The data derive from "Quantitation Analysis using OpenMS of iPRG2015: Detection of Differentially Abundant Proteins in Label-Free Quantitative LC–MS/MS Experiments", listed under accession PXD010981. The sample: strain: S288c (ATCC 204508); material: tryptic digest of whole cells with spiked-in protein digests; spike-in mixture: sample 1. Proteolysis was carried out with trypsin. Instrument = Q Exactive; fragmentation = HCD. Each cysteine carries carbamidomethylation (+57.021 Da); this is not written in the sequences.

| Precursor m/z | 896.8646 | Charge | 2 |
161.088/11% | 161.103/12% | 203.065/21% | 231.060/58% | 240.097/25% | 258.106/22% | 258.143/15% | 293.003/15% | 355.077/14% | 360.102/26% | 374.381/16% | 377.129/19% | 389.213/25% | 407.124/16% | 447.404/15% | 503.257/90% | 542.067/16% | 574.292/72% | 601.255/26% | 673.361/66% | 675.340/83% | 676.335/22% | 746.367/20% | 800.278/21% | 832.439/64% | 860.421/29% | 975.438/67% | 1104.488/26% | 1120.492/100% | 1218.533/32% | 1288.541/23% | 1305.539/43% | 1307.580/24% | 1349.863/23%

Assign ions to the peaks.
- y3 +NQK, 389.213
- y4 +N, 503.257
- y5 +A, 574.292
- y6 +T, 675.340
- y8 +NA, 860.421
- y9 +D, 975.438
- y10 +E, 1104.488
- y11 +N, 1218.533
- b2 +DD, 231.060
- b3 +E, 360.102
- y2-NH3, 258.143
- y11-NH3 2+, 601.255
- y12-NH3, 1288.541
- a2, 203.065
- int(EQ-H2O), 240.097
- int(EQ), 258.106

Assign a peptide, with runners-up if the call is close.
DDEQSNEDNATANNQK [0.99]